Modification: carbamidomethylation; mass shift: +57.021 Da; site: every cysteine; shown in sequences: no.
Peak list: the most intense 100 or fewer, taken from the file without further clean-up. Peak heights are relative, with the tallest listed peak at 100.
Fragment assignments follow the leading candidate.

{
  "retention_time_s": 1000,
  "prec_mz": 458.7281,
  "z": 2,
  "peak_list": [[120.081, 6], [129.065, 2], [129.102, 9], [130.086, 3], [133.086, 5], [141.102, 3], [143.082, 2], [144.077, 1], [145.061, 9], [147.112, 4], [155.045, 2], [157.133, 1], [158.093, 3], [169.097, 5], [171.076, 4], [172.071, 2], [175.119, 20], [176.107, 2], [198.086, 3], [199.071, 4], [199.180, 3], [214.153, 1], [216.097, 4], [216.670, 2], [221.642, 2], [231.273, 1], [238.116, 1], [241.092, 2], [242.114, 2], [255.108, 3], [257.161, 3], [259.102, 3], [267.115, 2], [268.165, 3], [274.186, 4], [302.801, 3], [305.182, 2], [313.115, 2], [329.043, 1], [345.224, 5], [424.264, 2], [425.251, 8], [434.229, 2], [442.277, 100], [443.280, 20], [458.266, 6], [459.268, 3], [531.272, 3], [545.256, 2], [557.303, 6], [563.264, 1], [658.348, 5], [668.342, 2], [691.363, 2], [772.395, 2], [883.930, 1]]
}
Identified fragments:
442.28,y4
443.28,y4 M+1
175.12,y1
145.06,b2
425.25,y4-17
557.30,y5
169.10,internal-PA
658.35,y6
345.22,y3
216.10,internal-NT
274.19,y2
257.16,y2-17
198.09,internal-NT-18
259.10,b3
158.09,y1-17
268.17,internal-PAV
141.10,internal-PA-28
172.07,internal-GN
241.09,b3-18
424.26,y4-18
772.40,y7
221.64,y4^2
144.08,internal-GN-28
Leading candidate: SGNTDPAVR (confident, 99%)
Modified residues: none | Formula: C36H61N13O15 | Monoisotopic mass: 915.4410 Da | Mass error: +0.7 ppm | Matched intensity: 71% | Bonds covered: 7 of 8 | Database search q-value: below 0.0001 | Protein match: Cytochrome D ubiquinol oxidase subunit I (cydA, B4ESR3) | Residues: 333-341 | Protein's organism: Proteus mirabilis | Order not fixed by the main ion series: S1-G2

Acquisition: The study's record names Candida albicans and Proteus mirabilis HI4320. The sample: strain: HI4320; medium: KBM cell culture medium; treatment: none (unconditioned medium); time: 5 h. The protein sample was treated with trypsin for digestion. For these measurements the instrument was Q Exactive HF.